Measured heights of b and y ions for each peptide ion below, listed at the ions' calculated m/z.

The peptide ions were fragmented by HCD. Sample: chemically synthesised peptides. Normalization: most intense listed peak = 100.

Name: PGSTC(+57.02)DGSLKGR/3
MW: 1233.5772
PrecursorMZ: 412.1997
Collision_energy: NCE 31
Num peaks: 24
155.0815 29 b2+
175.1190 34 y1+
232.1404 56 y2+
237.1634 12 y4++
242.1135 9 b3+
280.6794 9 y5++
309.1901 52 y6++
343.1612 10 b4+
360.2354 61 y3+
366.7036 8 y7++
446.7189 46 y8++
473.3195 40 y4+
497.2427 48 y9++
502.2293 3 b10++
540.7587 34 y10++
560.3515 20 y5+
569.2695 100 y11++
617.3729 68 y6+
618.2188 16 b6+
675.2403 4 b7+
732.3999 73 y7+
762.2723 4 b8+
892.4305 49 y8+
993.4782 8 y9+

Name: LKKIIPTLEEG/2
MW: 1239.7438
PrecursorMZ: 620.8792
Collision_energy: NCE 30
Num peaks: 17
205.0819 30 y2+
242.1863 13 b2+
334.1245 14 y3+
370.2813 19 b3+
397.7786 9 b7++
454.3206 17 b8++
483.3653 34 b4+
518.8419 66 b9++
564.3372 37 y10++
583.3632 58 b10++
596.4494 84 b5+
645.3090 100 y6+
758.3931 23 y7+
794.5499 28 b7+
907.6339 43 b8+
1036.6765 51 b9+
1127.6670 13 y10+

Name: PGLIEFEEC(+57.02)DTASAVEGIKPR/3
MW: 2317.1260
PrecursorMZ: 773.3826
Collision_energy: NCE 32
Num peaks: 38
155.0815 62 b2+
175.1190 26 y1+
268.1656 99 b3+
272.1717 48 y2+
285.6897 9 y5++
350.2110 12 y6++
381.2496 40 b4+
399.7452 15 y7++
400.2667 40 y3+
435.2638 9 y8++
478.7798 15 y9++
510.2922 39 b5+
513.3508 11 y4+
514.2984 5 y10++
564.8222 7 y11++
570.3722 92 y5+
657.3607 25 b6+
699.4148 100 y6+
702.3510 13 y13++
766.8723 18 y14++
786.4033 27 b7+
798.4832 60 y7+
831.3936 15 y15++
869.5203 47 y8+
904.9278 26 y16++
915.4458 21 b8+
956.5524 76 y9+
969.4491 34 y17++
1025.9911 18 y18++
1027.5895 37 y10+
1075.4764 10 b9+
1082.5332 3 y19++
1111.0439 6 y20++
1128.6372 16 y11+
1190.5034 19 b10+
1243.6641 15 y12+
1291.5511 6 b11+
1403.6947 11 y13+

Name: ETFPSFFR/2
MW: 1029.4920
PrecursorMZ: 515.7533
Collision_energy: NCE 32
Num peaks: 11
175.1190 8 y1+
231.0975 8 b2+
322.1874 5 y2+
327.1739 51 y5++
400.7081 6 y6++
451.2320 1 y7++
469.2558 9 y3+
556.2878 29 y4+
653.3406 100 y5+
800.4090 19 y6+
901.4567 1 y7+

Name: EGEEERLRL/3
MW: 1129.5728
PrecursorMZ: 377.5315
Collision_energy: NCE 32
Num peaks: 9
132.1019 58 y1+
187.0713 17 b2+
279.1977 49 y4++
288.2030 31 y2+
343.7190 78 y5++
401.2871 30 y3+
408.2403 100 y6++
472.7616 60 y7++
501.2724 95 y8++

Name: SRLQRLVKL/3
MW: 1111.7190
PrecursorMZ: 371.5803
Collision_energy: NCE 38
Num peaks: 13
132.1019 21 y1+
244.1404 15 b2+
260.1969 4 y2+
321.1957 100 b5++
357.2245 10 b3+
377.7378 17 b6++
427.2720 9 b7++
485.2831 13 b4+
491.3195 8 b8++
641.3842 1 b5+
754.4683 3 b6+
756.5090 4 y6+
853.5366 2 b7+

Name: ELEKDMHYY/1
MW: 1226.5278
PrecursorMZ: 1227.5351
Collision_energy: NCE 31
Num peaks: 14
243.1339 9 b2+
345.1445 17 y2+
372.1765 6 b3+
482.2034 83 y3+
500.2715 6 b4+
613.2439 33 y4+
615.2985 56 b5+
728.2708 25 y5+
746.3389 34 b6+
856.3658 28 y6+
883.3978 100 b7+
985.4084 9 y7+
1046.4612 72 b8+
1098.4924 5 y8+